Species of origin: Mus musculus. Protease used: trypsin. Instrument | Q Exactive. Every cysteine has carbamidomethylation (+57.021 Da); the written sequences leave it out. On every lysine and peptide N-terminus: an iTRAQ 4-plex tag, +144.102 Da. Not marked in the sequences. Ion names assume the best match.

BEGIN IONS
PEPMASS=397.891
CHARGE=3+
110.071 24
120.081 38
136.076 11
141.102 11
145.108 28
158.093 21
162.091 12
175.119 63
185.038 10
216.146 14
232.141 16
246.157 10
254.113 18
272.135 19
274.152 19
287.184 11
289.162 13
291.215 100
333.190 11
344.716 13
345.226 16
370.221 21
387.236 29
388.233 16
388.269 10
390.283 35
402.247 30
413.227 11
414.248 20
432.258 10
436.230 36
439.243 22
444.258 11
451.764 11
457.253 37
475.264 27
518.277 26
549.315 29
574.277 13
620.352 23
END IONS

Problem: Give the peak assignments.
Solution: F immonium at 120.081, whole tag at 145.108, y1-NH3 at 158.093, y1 at 175.119, b1 at 216.146, y2-NH3 at 272.135, b2 at 287.184, y2 at 289.162, b3-H2O at 370.221, b3 at 388.233, y3 at 436.230, b4-H2O at 457.253, b4 at 475.264, y4 at 549.315, y5 at 620.352

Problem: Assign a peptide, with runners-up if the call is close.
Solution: AATSPALFNR
Confidence: 99%

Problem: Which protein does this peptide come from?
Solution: Cytoplasmic dynein 1 heavy chain 1 (Dync1h1, Q9JHU4), residues 3077 to 3086.